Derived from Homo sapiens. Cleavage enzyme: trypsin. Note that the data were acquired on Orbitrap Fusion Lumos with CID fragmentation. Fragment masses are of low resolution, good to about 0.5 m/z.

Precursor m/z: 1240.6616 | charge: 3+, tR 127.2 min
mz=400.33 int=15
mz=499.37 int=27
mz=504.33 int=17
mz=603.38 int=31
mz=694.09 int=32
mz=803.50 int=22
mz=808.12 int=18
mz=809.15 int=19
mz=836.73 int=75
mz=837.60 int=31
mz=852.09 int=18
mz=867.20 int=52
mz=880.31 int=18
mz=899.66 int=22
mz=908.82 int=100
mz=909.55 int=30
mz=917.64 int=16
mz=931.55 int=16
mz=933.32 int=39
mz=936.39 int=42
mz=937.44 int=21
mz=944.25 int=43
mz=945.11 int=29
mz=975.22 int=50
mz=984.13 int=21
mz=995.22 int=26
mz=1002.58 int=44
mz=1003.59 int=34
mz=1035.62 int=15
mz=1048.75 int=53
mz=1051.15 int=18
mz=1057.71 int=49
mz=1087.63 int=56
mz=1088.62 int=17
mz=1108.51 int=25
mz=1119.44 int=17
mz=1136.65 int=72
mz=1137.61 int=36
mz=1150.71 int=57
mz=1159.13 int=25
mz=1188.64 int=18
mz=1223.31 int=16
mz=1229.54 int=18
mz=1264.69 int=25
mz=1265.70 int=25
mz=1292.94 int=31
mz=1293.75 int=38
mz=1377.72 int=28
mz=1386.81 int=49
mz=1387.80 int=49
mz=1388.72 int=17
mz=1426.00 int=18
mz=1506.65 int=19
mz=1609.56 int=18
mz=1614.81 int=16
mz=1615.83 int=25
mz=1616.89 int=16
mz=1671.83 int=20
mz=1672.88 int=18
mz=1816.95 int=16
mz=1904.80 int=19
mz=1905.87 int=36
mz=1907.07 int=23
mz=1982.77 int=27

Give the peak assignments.
504.33  y2
603.38  y3
803.50  y5
931.55  y6
1002.58  y7
1188.64  y9
1386.81  y11
694.09  y11++
1614.81  y13
808.12  y13++
1671.83  y14
836.73  y14++
880.31  y15++
908.82  y16++
944.25  y17++
1051.15  y19++
1292.94  y24++
936.39  b6
1136.65  b8
1377.72  b11
917.64  b15++
899.66  y16-H2O++
1119.44  b8-NH3
1816.95  b15-NH3
1108.51  y20++ or a8
1264.69  b10 or y23++
937.44  b6 isotope
1003.59  y7 isotope
1137.61  b8 isotope
1387.80  y11 isotope

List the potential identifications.
1. (tmt)-NYTQEASLGALQNLTAGSGPMPTSVAQTVVQK(tmt)	confident, 99%

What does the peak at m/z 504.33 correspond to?
m/z 504.33 is due to y2, that is, the last 2 residues (QK), charge 1+.